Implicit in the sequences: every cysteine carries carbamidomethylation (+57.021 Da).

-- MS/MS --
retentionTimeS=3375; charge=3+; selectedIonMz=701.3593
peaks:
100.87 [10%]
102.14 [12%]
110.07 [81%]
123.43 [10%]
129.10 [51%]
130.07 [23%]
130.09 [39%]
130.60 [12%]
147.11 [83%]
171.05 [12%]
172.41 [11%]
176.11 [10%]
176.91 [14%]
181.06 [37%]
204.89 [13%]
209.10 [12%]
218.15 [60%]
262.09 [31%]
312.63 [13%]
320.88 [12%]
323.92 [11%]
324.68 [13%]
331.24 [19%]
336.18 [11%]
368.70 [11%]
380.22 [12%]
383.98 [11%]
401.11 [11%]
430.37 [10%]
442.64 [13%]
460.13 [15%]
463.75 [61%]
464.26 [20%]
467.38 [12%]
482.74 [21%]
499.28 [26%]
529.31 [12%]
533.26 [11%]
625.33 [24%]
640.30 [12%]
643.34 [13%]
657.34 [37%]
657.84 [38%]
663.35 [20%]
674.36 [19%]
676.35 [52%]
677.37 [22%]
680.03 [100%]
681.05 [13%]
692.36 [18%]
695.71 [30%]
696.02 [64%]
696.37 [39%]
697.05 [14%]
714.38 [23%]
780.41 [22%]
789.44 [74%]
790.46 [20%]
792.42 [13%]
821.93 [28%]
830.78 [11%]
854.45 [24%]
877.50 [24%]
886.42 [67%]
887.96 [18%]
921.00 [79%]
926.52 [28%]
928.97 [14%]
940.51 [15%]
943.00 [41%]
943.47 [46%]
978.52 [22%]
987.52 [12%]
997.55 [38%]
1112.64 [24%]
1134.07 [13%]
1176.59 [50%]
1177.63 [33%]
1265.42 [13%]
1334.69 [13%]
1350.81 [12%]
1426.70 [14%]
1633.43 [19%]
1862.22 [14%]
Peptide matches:
1) NM(ox)SSLRTWLAHIESELAK, probability 0.99
PTMs: oxidation on M2
Formula: C91H148N26O29S
Calculated mass: 2101.0626 Da
Intensity explained: 40%
Taxon: Homo sapiens
Observed mass: 2101.056 Da
Explained peaks:
110.07: H immonium
129.10: y1-18
130.09: y1-17
147.11: y1
218.15: y2
262.09: b2
331.24: y3
463.75: y8^2
529.31: y5-18
676.35: y6
680.03: precursor-64^3
789.44: y7
886.42: b15^2
921.00: y16^2
1176.59: b10
1426.70: b12

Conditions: Source organism: Homo sapiens. Proteins were subjected to digestion with trypsin. Precursor fragmentation: HCD.